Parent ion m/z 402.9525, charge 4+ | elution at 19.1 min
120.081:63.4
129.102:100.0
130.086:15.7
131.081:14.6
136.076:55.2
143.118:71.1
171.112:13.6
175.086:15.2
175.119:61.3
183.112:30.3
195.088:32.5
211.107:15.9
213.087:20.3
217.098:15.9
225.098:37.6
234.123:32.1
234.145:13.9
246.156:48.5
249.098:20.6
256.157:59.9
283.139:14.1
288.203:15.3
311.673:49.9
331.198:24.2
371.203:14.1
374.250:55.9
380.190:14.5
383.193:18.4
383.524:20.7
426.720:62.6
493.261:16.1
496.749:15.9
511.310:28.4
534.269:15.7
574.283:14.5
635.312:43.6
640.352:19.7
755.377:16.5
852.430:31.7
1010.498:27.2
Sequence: LNFSHGTPDEHKAR
P(correct): 99%
Alternative assignments: none close
Calculated monoisotopic mass: 1607.7805 Da | Error: +0.3 ppm | Bond coverage: 9 of 13 | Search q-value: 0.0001 | Precursor neutral mass: 1607.781 Da | Order not fixed by the main ion series: L1-S4, G6-T7
Peak labels:
| m/z | ion |
|---|---|
| 120.08 | imm(F) |
| 426.72 | y7++ |
| 175.12 | y1 |
| 256.16 | y4++ |
| 374.25 | y3 |
| 311.67 | y5-H2O++ |
| 246.16 | y2 |
| 225.10 | internal SH |
| 195.09 | internal HG |
| 852.43 | y7 |
| 511.31 | y4 |
| 1010.50 | y9 |
| 383.52 | y10+++ M+1 |
| 213.09 | internal PD |
| 640.35 | y5 |
| 383.19 | y10+++ |
| 755.38 | y6 |
| 496.75 | y9-H2O++ |
| 211.11 | b2-NH3 |
| 574.28 | y10++ |

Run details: Enzyme: trypsin. How were the spectra acquired? On Q Exactive, using HCD.